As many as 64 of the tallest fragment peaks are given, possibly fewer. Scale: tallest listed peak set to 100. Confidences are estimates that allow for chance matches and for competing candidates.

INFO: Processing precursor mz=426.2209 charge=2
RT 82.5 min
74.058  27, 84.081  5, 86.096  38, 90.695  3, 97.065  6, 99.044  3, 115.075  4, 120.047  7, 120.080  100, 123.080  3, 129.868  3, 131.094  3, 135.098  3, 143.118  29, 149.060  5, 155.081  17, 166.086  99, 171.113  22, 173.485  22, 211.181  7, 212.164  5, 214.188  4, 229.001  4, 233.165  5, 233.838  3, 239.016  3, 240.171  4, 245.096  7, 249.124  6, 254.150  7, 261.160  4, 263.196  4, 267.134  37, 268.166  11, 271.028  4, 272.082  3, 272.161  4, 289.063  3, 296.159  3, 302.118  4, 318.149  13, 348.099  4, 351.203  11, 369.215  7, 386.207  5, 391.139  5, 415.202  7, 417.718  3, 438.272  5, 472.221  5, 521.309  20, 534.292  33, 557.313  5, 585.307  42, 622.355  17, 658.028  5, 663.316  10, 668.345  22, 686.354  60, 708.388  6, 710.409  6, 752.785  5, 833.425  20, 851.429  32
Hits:
- GLM(+15.99)PGLTF	99%
Modified residues: oxidation on M3; Elemental formula: C39H62N8O11S; Monoisotopic mass: 850.4259 Da; Precursor error: +1.6 ppm; Explained intensity: 76%; Backbone bonds with an ion: 6 of 7; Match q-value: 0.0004
Marked peaks:
y1: 166.086
y2: 267.134
y5: 534.292
b2: 171.113
b3: 318.149
b4: 415.202
b5: 472.221
b6: 585.307
b7: 686.354
y2-H2O: 249.124
y6-H2O: 663.316
b3-CH4SO: 254.150
b4-CH4SO: 351.203
b6-CH4SO: 521.309
b7-CH4SO: 622.355
b7-H2O: 668.345
a2: 143.118
a6: 557.313
p: 851.429
internal PG: 155.081
internal M(+15.99)P: 245.096
internal PGL: 268.166
internal GLT: 272.161
internal M(+15.99)PG: 302.118
internal PGLT: 369.215
imm L/I: 86.096
imm F: 120.080

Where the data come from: Material from Homo sapiens was analysed. Sample details: run type: fraction series; strain: SK-N-MC expressing HLA-A*02:01; material: cells; health: Ewing sarcoma; treatment: untreated; extract: HLA class I peptides (bb7.2 immunoprecipitation); fraction: 5. No protease step here; the peptides were measured undigested. What were the spectra measured on? Orbitrap Fusion.